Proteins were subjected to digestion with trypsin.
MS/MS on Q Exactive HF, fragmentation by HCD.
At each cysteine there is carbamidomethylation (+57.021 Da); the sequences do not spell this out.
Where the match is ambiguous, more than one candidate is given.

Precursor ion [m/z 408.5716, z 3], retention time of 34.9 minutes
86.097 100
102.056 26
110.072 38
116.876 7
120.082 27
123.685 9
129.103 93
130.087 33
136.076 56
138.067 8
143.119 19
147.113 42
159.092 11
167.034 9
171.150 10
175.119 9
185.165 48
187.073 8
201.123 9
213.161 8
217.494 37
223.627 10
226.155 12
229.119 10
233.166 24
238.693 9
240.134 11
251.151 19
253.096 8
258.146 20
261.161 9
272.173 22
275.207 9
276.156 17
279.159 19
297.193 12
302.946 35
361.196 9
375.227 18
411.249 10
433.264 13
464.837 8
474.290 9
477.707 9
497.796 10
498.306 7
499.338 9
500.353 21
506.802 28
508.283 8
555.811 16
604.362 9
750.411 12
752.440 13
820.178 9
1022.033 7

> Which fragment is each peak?
  147.11 y(1) +K
  276.16 y(2) +E
  375.23 y(3) +V
  474.29 y(4) +V
  555.81 y(9)^2
  251.15 b(2) +LH
  508.28 b(4) +KE
  750.41 b(6) +LE
  129.10 y(1)-H2O
  130.09 y(1)-NH3
  258.15 y(2)-H2O
  86.10 Imm-L/I
  102.06 Imm-E
  110.07 Imm-H

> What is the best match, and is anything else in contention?
1. LHKELEVVEK (confidence 99%)

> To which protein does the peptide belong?
Microtubule cross-linking factor 2 (MTCL2, O94964), residues 313 to 322.